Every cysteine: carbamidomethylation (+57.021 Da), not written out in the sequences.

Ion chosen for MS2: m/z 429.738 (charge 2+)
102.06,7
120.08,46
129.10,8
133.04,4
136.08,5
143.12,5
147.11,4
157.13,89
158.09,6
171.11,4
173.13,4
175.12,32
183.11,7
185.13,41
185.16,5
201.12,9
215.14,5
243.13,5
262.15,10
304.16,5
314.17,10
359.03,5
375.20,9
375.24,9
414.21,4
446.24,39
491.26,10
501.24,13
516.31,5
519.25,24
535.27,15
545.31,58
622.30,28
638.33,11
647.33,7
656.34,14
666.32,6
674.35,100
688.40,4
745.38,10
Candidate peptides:
  ALEVAAER [very strong]
Formula: C36H63N11O13; Monoisotopic mass: 857.4607 Da; Backbone bonds with an ion: 6 of 7; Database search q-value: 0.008; Protein match: Intraflagellar transport protein 80 (Tb10.61.1560, Q388A9); Location: 713-720; Residues whose order the peaks leave open: A1-L2
Ion assignments:
102.06,7 (immonium E)
120.08,46 (?)
129.10,8 (?)
133.04,4 (?)
136.08,5 (?)
143.12,5 (int. VA-CO)
147.11,4 (?)
157.13,89 (a2)
158.09,6 (y1-NH3)
171.11,4 (int. VA)
173.13,4 (?)
175.12,32 (y1)
183.11,7 (?)
185.13,41 (b2)
185.16,5 (?)
201.12,9 (?)
215.14,5 (int. LE-CO)
243.13,5 (int. LE)
262.15,10 (?)
304.16,5 (y2)
314.17,10 (b3)
359.03,5 (?)
375.20,9 (y3)
375.24,9 (?)
414.21,4 (?)
446.24,39 (y4)
491.26,10 (?)
501.24,13 (?)
516.31,5 (?)
519.25,24 (?)
535.27,15 (?)
545.31,58 (y5)
622.30,28 (?)
638.33,11 (?)
647.33,7 (?)
656.34,14 (y6-H2O)
666.32,6 (?)
674.35,100 (y6)
688.40,4 (?)
745.38,10 (?)

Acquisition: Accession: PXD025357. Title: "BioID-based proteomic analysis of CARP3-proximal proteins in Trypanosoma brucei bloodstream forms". organism=Trypanosoma brucei. Conditions of this sample: material: cells; time: bloodstream form. Protease used: trypsin. MS instrument: Q Exactive. The software merged each recognised isotope cluster into one peak at charge 1.